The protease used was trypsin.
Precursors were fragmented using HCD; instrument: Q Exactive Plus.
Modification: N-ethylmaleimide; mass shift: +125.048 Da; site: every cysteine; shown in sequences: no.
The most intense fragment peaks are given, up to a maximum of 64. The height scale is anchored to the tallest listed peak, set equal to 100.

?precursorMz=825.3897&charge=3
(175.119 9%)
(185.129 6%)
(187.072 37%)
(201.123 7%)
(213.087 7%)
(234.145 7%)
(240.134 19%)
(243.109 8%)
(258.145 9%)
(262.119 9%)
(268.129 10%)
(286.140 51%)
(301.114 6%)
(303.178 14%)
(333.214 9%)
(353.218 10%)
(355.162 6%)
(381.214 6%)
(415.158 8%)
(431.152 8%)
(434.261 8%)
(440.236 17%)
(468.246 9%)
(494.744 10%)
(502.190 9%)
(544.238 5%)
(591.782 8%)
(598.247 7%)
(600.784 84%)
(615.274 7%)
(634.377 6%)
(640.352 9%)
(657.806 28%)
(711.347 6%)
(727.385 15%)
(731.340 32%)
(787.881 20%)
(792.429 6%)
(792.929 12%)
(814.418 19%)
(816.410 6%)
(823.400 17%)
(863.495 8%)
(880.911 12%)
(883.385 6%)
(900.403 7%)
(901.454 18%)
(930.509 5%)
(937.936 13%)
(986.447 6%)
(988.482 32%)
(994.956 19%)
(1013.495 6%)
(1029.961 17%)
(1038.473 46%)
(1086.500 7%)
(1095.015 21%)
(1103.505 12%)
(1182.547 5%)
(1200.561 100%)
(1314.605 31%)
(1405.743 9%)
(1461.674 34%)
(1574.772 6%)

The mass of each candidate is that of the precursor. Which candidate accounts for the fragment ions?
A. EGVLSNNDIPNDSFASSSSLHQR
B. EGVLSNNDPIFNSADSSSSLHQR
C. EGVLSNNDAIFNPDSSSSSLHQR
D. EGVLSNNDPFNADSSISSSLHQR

The answer is EGVLSNNDAIFNPDSSSSSLHQR, option C. The b and y ions that match come to 16 for A, 16 for B, 28 for C and 15 for D.

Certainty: high, 99%
Annotation: 175.119 [y(1)], 303.178 [y(2)], 440.236 [y(3)], 640.352 [y(5)], 727.385 [y(6)], 814.418 [y(7)], 901.454 [y(8)], 988.482 [y(9)], 494.744 [y(9)(2+)], 1103.505 [y(10)], 1200.561 [y(11)], 600.784 [y(11)(2+)], 1314.605 [y(12)], 657.806 [y(12)(2+)], 1461.674 [y(13)], 731.340 [y(13)(2+)], 787.881 [y(14)(2+)], 823.400 [y(15)(2+)], 880.911 [y(16)(2+)], 937.936 [y(17)(2+)], 994.956 [y(18)(2+)], 1038.473 [y(19)(2+)], 1095.015 [y(20)(2+)], 187.072 [b(2)], 286.140 [b(3)], 900.403 [b(9)], 1013.495 [b(10)], 1086.500 [b(21)(2+)], 1182.547 [y(11)-H2O], 591.782 [y(11)-H2O(2+)], 986.447 [y(18)-NH3(2+)], 1029.961 [y(19)-NH3(2+)], 268.129 [b(3)-H2O], 381.214 [b(4)-H2O], 468.246 [b(5)-H2O], 883.385 [b(9)-NH3], 258.145 [a(3)], 185.129 [AI internal], 201.123 [LS internal], 213.087 [PD internal], 262.119 [FN internal], 301.114 [NDA internal], 415.158 [NNDA internal], 431.152 [SNND internal]